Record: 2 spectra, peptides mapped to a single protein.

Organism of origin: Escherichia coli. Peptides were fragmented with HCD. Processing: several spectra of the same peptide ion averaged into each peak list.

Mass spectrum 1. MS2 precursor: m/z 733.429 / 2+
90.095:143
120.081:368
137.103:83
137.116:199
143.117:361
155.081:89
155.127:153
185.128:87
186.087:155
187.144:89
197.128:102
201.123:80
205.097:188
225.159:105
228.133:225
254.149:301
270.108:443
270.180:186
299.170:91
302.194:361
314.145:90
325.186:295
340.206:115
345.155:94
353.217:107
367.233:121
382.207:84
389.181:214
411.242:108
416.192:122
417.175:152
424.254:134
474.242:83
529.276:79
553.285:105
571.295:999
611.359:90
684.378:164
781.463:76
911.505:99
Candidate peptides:
1) VAVATIGAVLPGDFK[+8.0142] (confidence 0.99)
Ion assignments: {"571.295": "y5", "270.108": "internal PGD", "120.081": "Imm-F", "143.117": "a2", "302.194": "y2", "228.133": "internal GAV", "137.116": "y1-H2O", "270.180": "b3", "684.378": "y6", "155.127": "y1", "417.175": "internal PGDF", "424.254": "b5-H2O", "367.233": "internal VLPG", "553.285": "y5-H2O", "911.505": "y9", "155.081": "internal PG", "474.242": "y4"}

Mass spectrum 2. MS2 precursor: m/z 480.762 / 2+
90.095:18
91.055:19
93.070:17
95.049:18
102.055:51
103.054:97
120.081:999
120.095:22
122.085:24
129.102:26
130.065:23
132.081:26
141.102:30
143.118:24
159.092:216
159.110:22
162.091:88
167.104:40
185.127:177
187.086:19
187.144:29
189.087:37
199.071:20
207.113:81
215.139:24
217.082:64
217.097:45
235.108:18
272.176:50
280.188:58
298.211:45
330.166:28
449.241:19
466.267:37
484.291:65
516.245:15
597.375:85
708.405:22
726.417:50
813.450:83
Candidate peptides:
1) FSELWLR[+10.0083] (confidence 0.99)
Ion assignments: {"120.081": "Imm-F", "159.092": "Imm-W", "185.127": "y1", "597.375": "y4", "813.450": "y6", "207.113": "a2", "484.291": "y3", "217.082": "internal SE", "102.055": "Imm-E", "726.417": "y5", "298.211": "y2", "217.097": "b2-H2O", "189.087": "internal SE-CO", "330.166": "internal SEL", "708.405": "y5-H2O", "199.071": "internal SE-H2O", "235.108": "b2", "516.245": "internal SELW"}

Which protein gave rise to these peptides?
Phenylalanine--tRNA ligase beta subunit (pheT, P07395).

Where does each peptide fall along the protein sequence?
FSELWLR (3-9), VAVATIGAVLPGDFK (90-104).

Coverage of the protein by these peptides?
3% of the sequence (22 out of 795 residues).